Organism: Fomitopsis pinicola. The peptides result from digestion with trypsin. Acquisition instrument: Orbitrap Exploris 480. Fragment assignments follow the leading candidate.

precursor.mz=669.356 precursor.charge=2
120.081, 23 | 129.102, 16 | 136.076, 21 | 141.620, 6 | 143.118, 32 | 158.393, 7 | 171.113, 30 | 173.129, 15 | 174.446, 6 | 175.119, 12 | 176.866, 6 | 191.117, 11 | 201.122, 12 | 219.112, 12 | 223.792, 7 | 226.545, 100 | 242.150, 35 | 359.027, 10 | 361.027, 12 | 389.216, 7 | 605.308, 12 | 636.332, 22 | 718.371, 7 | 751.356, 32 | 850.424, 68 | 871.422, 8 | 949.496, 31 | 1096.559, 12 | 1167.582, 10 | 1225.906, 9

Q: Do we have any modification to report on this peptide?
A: No modifications to list.

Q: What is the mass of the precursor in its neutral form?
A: Multiplying (m/z − 1.00728) by 2 gives a neutral mass of 1336.697 Da.

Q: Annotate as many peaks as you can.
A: imm F 120.081; a2 143.118; b2 171.113; int(TV-28) 173.129; y1 175.119; int(AF-28) 191.117; int(TV) 201.122; int(AF) 219.112; b3 242.150; b4 389.216; y6 636.332; y7 751.356; y8 850.424; y9 949.496; y10 1096.559; y11 1167.582

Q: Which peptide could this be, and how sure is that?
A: GIAFVVDSSTVSR (confidence 99%)

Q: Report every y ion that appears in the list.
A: y1, y6, y7, y8, y9, y10 and y11.